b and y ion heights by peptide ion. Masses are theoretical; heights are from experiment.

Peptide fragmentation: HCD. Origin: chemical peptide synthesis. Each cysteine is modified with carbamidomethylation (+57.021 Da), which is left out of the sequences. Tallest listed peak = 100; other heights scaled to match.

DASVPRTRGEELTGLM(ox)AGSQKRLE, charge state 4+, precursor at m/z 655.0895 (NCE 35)
148.060; 34 <y1+> / 187.071; 9 <b2+>
254.149; 3 <y6+++> / 261.145; 5 <y2+>
274.103; 7 <b3+> / 337.203; 1 <y5++>
380.719; 9 <y6++> / 409.230; 15 <y7++>
417.246; 10 <y3+> / 436.231; 2 <y12+++>
442.241; 4 <b8++> / 444.749; 13 <y8++>
518.266; 8 <y9++> / 535.273; 6 <b10++>
545.341; 16 <y4+> / 574.808; 2 <y10++>
577.289; 3 <b16+++> / 599.794; 14 <b11++>
626.326; 11 <b6+> / 653.843; 2 <y12++>
656.336; 9 <b12++> / 673.399; 13 <y5+>
706.860; 7 <b13++> / 710.385; 2 <y13++>
727.373; 3 <b7+> / 735.371; 100 <b14++>
749.062; 2 <y20+++> / 760.431; 21 <y6+>
786.405; 3 <b22+++> / 791.913; 79 <b15++>
817.453; 34 <y7+> / 865.431; 12 <b16++>
883.474; 3 <b8+> / 888.490; 29 <y8+>
1035.525; 2 <y9+>

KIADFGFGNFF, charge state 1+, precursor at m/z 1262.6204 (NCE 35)
166.086; 8 <y1+> / 242.186; 14 <b2+>
313.155; 44 <y2+> / 313.223; 51 <b3+>
427.198; 8 <y3+> / 428.250; 100 <b4+>
484.219; 9 <y4+> / 575.319; 80 <b5+>
631.287; 14 <y5+> / 632.340; 63 <b6+>
688.309; 11 <y6+> / 779.409; 87 <b7+>
835.377; 26 <y7+> / 836.430; 54 <b8+>
950.473; 85 <b9+> / 1097.542; 52 <b10+>

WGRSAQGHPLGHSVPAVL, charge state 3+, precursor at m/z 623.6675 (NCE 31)
132.102; 11 <y1+> / 231.170; 21 <y2+>
399.260; 39 <y4+> / 440.712; 14 <b8++>
545.781; 2 <b10++> / 558.278; 2 <b5+>
574.291; 7 <b11++> / 642.821; 27 <b12++>
686.337; 53 <b6+> / 735.871; 100 <b14++>
743.358; 3 <b7+> / 784.397; 6 <b15++>
819.916; 62 <b16++> / 869.450; 14 <b17++>
880.417; 24 <b8+> / 1090.554; 2 <b10+>
1147.576; 3 <b11+>

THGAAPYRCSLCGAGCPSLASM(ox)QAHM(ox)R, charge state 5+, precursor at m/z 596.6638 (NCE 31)
175.119; 11 <y1+> / 239.114; 39 <b2+>
296.135; 8 <b3+> / 322.154; 8 <y2+>
367.172; 11 <b4+> / 420.866; 30 <y11+++>
438.210; 22 <b5+> / 446.692; 9 <y7++>
458.873; 2 <b12+++> / 459.213; 11 <y3+>
474.209; 6 <y12+++> / 482.210; 18 <y8++>
501.559; 2 <b14+++> / 520.566; 3 <b15+++>
530.250; 8 <y4+> / 538.752; 14 <y9++>
551.248; 27 <b10++> / 582.268; 21 <y10++>
607.790; 23 <b11++> / 630.795; 100 <y11++>
658.309; 12 <y5+> / 687.806; 16 <b12++>
716.316; 58 <b13++> / 751.835; 32 <b14++>
780.346; 36 <b15++> / 803.350; 7 <y15++>
860.361; 8 <b16++> / 892.376; 12 <y7+>
963.414; 8 <y8+>

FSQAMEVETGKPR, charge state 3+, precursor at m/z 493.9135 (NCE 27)
175.119; 1 <y1+> / 229.148; 1 <y4++>
235.108; 29 <b2+> / 272.172; 18 <y2+>
279.672; 7 <y5++> / 344.193; 7 <y6++>
363.166; 7 <b3+> / 393.727; 18 <y7++>
400.267; 5 <y3+> / 434.203; 8 <b4+>
457.288; 17 <y4+> / 458.248; 19 <y8++>
523.769; 53 <y9++> / 558.336; 33 <y5+>
559.287; 100 <y10++> / 565.244; 1 <b5+>
623.316; 57 <y11++> / 666.832; 91 <y12++>
687.378; 37 <y6+> / 694.286; 3 <b6+>
786.447; 27 <y7+> / 793.355; 1 <b7+>
915.489; 22 <y8+> / 1046.530; 12 <y9+>
1117.567; 9 <y10+>

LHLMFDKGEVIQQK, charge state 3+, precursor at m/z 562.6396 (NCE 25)
147.113; 4 <y1+> / 251.150; 52 <b2+>
275.171; 3 <y2+> / 308.195; 1 <y5++>
364.234; 16 <b3+> / 401.227; 2 <y7++>
403.230; 3 <y3+> / 443.236; 1 <b7++>
465.274; 6 <y8++> / 471.747; 1 <b8++>
495.275; 4 <b4+> / 516.314; 9 <y4+>
522.788; 3 <y9++> / 536.268; 5 <b9++>
585.802; 5 <b10++> / 596.322; 10 <y10++>
615.382; 8 <y5+> / 642.343; 5 <b5+>
642.344; 5 <b11++> / 661.842; 29 <y11++>
706.374; 3 <b12++> / 718.384; 100 <y12++>
744.425; 4 <y6+> / 757.370; 7 <b6+>
770.403; 2 <b13++> / 786.914; 4 <y13++>
801.446; 14 <y7+> / 885.465; 2 <b7+>
929.541; 1 <y8+> / 1044.568; 1 <y9+>
1071.529; 1 <b9+> / 1170.598; 1 <b10+>
1191.637; 1 <y10+> / 1283.682; 1 <b11+>

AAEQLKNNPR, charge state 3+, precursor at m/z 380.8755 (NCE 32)
143.081; 29 <b2+> / 175.119; 65 <y1+>
272.172; 45 <y2+> / 314.680; 14 <y5++>
371.222; 8 <y6++> / 386.215; 32 <y3+>
435.251; 6 <y7++> / 499.773; 12 <y8++>
500.258; 100 <y4+> / 535.291; 29 <y9++>
628.353; 91 <y5+> / 741.437; 59 <y6+>
869.495; 17 <y7+>

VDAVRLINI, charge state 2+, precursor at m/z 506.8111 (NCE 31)
132.102; 19 <y1+> / 215.103; 52 <b2+>
246.145; 27 <y2+> / 271.158; 2 <b5++>
286.140; 15 <b3+> / 327.700; 3 <b6++>
359.229; 1 <y3+> / 384.242; 1 <b7++>
385.208; 1 <b4+> / 441.264; 1 <b8++>
541.309; 17 <b5+> / 628.414; 22 <y5+>
654.393; 31 <b6+> / 727.482; 24 <y6+>
767.477; 52 <b7+> / 798.520; 100 <y7+>
881.520; 46 <b8+> / 913.547; 97 <y8+>

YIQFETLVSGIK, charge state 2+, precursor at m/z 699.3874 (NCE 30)
147.113; 68 <y1+> / 260.197; 14 <y2+>
277.155; 49 <b2+> / 317.218; 10 <y3+>
404.250; 72 <y4+> / 405.213; 34 <b3+>
503.319; 53 <y5+> / 616.403; 23 <y6+>
717.451; 47 <y7+> / 846.493; 44 <y8+>
993.562; 100 <y9+> / 1121.620; 71 <y10+>
1138.578; 38 <b10+>

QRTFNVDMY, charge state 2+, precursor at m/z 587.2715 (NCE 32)
182.081; 24 <y1+> / 285.167; 2 <b2+>
313.122; 9 <y2+> / 324.167; 5 <b5++>
373.701; 2 <b6++> / 386.215; 1 <b3+>
431.214; 3 <b7++> / 533.283; 3 <b4+>
647.326; 22 <b5+> / 746.394; 8 <b6+>
861.421; 100 <b7+> / 992.462; 12 <b8+>

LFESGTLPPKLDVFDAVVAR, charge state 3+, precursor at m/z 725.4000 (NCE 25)
175.119; 2 <y1+> / 246.156; 2 <y2+>
261.160; 36 <b2+> / 345.224; 4 <y3+>
389.216; 2 <y7++> / 390.202; 11 <b3+>
444.293; 5 <y4+> / 477.234; 4 <b4+>
515.330; 9 <y5+> / 534.256; 2 <b5+>
616.854; 1 <y11++> / 630.357; 11 <y6+>
635.304; 5 <b6+> / 649.853; 3 <b12++>
665.380; 5 <y12++> / 699.387; 2 <b13++>
713.906; 100 <y13++> / 748.388; 9 <b7+>
770.448; 13 <y14++> / 777.425; 11 <y7+>
820.972; 8 <y15++> / 830.435; 1 <b15++>
849.483; 23 <y16++> / 865.954; 1 <b16++>
876.494; 3 <y8+> / 892.999; 40 <y17++>
915.488; 1 <b17++> / 957.520; 67 <y18++>
991.521; 3 <y9+> / 1031.054; 11 <y19++>
1104.605; 1 <y10+> / 1298.699; 1 <b12+>
1329.753; 1 <y12+> / 1397.767; 1 <b13+>
1426.805; 2 <y13+>

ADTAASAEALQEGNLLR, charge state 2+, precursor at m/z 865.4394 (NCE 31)
175.119; 18 <y1+> / 187.071; 4 <b2+>
288.119; 35 <b3+> / 288.203; 14 <y2+>
359.156; 38 <b4+> / 401.287; 4 <y3+>
430.193; 25 <b5+> / 515.330; 3 <y4+>
517.225; 10 <b6+> / 572.352; 51 <y5+>
588.262; 7 <b7+> / 701.394; 47 <y6+>
717.305; 11 <b8+> / 788.342; 12 <b9+>
829.453; 81 <y7+> / 942.537; 71 <y8+>
1013.574; 94 <y9+> / 1142.616; 82 <y10+>
1213.654; 66 <y11+> / 1300.686; 100 <y12+>
1371.723; 44 <y13+> / 1442.760; 10 <y14+>

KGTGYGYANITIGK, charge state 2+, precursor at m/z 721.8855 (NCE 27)
147.113; 24 <y1+> / 186.124; 27 <b2+>
204.134; 100 <y2+> / 287.171; 8 <b3+>
317.218; 53 <y3+> / 344.193; 5 <b4+>
399.693; 2 <b8++> / 418.266; 38 <y4+>
456.714; 5 <b9++> / 507.256; 14 <b5+>
513.256; 9 <b10++> / 531.350; 8 <y5+>
563.780; 25 <b11++> / 564.278; 16 <b6+>
620.322; 4 <b12++> / 629.327; 1 <y12++>
645.393; 9 <y6+> / 648.833; 4 <b13++>
657.838; 3 <y13++> / 716.430; 14 <y7+>
727.341; 15 <b7+> / 798.378; 13 <b8+>
879.493; 7 <y8+> / 912.421; 31 <b9+>
936.515; 29 <y9+> / 1025.505; 34 <b10+>
1099.578; 9 <y10+> / 1126.553; 44 <b11+>
1156.600; 15 <y11+> / 1239.637; 45 <b12+>
1257.647; 10 <y12+> / 1296.658; 13 <b13+>
1314.669; 36 <y13+>